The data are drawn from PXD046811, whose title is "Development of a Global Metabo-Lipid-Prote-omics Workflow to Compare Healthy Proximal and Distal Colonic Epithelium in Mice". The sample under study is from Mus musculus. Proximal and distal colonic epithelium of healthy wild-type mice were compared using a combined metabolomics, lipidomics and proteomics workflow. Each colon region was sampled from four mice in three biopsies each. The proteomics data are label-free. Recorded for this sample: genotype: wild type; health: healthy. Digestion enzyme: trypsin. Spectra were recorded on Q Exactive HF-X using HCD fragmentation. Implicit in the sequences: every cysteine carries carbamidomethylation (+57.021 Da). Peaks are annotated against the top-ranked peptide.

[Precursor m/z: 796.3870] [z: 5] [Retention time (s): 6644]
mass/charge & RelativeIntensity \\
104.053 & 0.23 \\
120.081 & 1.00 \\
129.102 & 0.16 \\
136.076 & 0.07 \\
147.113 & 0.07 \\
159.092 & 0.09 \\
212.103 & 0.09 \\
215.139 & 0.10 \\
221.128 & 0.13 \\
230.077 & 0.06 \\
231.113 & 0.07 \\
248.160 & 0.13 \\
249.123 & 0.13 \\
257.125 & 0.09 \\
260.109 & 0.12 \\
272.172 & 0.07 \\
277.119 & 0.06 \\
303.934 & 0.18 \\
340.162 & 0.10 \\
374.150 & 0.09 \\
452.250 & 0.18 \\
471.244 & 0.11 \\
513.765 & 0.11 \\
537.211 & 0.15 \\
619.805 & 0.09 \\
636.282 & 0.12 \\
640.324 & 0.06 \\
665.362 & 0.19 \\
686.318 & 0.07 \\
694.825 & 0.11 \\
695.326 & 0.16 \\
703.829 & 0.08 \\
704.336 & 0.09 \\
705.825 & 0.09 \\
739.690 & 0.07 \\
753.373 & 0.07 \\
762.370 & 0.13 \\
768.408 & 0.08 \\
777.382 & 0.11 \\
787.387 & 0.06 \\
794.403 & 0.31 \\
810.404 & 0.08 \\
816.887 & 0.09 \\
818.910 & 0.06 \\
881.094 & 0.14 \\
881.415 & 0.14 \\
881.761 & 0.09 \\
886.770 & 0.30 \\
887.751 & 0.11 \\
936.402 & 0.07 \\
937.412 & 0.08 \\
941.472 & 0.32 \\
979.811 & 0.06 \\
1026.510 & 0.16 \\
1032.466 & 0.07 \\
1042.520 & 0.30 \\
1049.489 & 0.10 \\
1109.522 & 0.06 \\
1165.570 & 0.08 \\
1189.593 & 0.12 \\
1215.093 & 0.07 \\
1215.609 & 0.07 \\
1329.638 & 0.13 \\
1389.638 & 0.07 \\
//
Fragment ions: y1+ at 147.113 | y2+ at 248.160 | y4+ at 452.250 | y6+ at 665.362 | y7+ at 794.403 | y8+ at 941.472 | y8++ at 471.244 | y9+ at 1042.520 | y10+ at 1189.593 | y15++ at 881.415 | b2++ at 129.102 | b10+ at 1026.510 | b10++ at 513.765 | b12++ at 619.805 | b14++ at 705.825 | b15++ at 762.370 | b16++ at 818.910 | b20+++ at 739.690 | b21++ at 1165.570 | b21+++ at 777.382 | b22++ at 1215.093 | b22+++ at 810.404 | b24++ at 1329.638 | b24+++ at 886.770 | b15-H2O++ at 753.373 | internal NP at 212.103 | internal FT-CO at 221.128 | internal ND at 230.077 | internal FT-H2O at 231.113 | internal FT at 249.123 | internal FE at 277.119 | imm M at 104.053 | imm F at 120.081 | imm W at 159.092
Interpretation: KKPDLADGSNPDGDLLQEHWLVNDMFTFENVGFTK, 99%
PTMs: none
Monoisotopic mass: 3976.8942 Da
Share of listed intensity explained: 66%
Bond coverage: 18 of 34
Organism: Mus musculus
Stretches of unproven order: P3-N10, P11-D12, G13-D14, Q17-W20, N23-D24, N30-V31, G32-F33